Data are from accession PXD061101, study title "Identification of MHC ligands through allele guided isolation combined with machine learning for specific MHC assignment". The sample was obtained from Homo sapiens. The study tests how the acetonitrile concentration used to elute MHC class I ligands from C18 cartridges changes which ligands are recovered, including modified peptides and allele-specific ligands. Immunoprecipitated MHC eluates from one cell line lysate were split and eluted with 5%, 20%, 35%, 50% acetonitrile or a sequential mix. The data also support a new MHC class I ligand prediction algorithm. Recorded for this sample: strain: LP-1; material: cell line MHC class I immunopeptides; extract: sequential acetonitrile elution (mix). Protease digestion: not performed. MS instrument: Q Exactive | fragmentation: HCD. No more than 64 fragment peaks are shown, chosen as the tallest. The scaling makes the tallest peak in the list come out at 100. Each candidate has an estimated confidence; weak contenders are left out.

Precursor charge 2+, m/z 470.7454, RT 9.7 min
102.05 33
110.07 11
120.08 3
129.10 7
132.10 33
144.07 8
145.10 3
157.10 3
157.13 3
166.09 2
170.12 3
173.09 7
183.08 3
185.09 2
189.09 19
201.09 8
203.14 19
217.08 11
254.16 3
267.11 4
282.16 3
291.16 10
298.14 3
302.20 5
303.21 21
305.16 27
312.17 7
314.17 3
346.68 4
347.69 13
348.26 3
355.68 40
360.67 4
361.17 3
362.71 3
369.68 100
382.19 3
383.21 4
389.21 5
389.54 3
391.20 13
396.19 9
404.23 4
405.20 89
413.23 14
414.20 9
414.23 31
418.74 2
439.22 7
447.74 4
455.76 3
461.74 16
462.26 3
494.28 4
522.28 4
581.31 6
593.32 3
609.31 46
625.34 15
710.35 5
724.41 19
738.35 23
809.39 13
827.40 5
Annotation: 132.10 = y1; 203.14 = y2; 625.34 = y5; 724.41 = y6; 362.71 = y6²⁺; 413.23 = y7²⁺; 217.08 = b2; 609.31 = b5; 305.16 = b5²⁺; 738.35 = b6; 369.68 = b6²⁺; 809.39 = b7; 405.20 = b7²⁺; 314.17 = y3-H2O; 404.23 = y7-H2O²⁺; 298.14 = b3-H2O; 360.67 = b6-H2O²⁺; 361.17 = b6-NH3²⁺; 396.19 = b7-H2O²⁺; 189.09 = a2; 581.31 = a5; 710.35 = a6; 461.74 = precursor-H2O²⁺; 173.09 = int. EA-CO; 183.08 = int. EA-H2O; 201.09 = int. EA; 267.11 = int. HE; 494.28 = int. TVRH; 522.28 = int. VRHE; 102.05 = imm. E; 110.07 = imm. H
First choice: DTVRHEAL
Confidence: 98%
Competing matches: none close
Modifications: none; Elemental formula: C39H65N13O14; Theoretical neutral mass: 939.4774 Da; Error: -1.2 ppm; Explained intensity: 70%; Bonds covered: 6 of 7; Protein match: Cytoplasmic dynein 1 heavy chain 1 (DYNC1H1, Q14204); Neutral mass: 939.476 Da; Order taken from the database: R4-H5